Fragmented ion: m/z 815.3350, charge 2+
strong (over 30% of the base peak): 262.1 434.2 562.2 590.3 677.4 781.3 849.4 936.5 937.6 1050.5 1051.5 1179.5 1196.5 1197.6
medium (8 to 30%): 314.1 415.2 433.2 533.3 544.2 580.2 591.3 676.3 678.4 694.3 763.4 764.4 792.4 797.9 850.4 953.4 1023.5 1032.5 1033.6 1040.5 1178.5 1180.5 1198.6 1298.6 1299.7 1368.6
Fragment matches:
262.1  y2
314.1  b3-H2O
415.2  b4-H2O
433.2  b4
434.2  y4
533.3  y5
562.2  b5-H2O
580.2  b5
590.3  y6
591.3  y6 13C
676.3  b6-H2O
677.4  y7
678.4  y7 13C
694.3  b6
763.4  b7-H2O
781.3  b7
792.4  y8
849.4  y9
850.4  y9 13C
936.5  y10
937.6  y10 13C
953.4  b9
1032.5  y11-H2O
1040.5  b10
1050.5  y11
1051.5  y11 13C
1178.5  b12-H2O
1179.5  b12-NH3 or y12-H2O
1196.5  b12
1197.6  y12
1198.6  y12 13C
1298.6  y13
1299.7  y13 13C
1368.6  b14
Interpretation: DSETFNSGDSGVGDSR
P(correct): 99%
PTMs: none
Calculated monoisotopic mass: 1628.6550 Da
Precursor mass error: +0.3 ppm
Bond coverage: 11 of 15
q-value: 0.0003
Protein: Caprin family member 2 (Caprin2, A0ABK0M449)
Protein positions: 945-960
Protein's organism: Rattus norvegicus
Measured neutral mass: 1628.655 Da

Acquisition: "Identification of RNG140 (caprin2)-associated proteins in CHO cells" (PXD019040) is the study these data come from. The origin of the sample is Rattus norvegicus. Conditions of this sample: strain: CHO; material: cells; genotype: stable expression of RNG140-GFP; treatment: anti-GFP immunoprecipitation; extract: immunoprecipitate, in-gel trypsin digest. Proteins were digested with trypsin. The mass spectrometer was LTQ Orbitrap Elite. Fragments were measured at unit resolution, so match them within 0.5 m/z.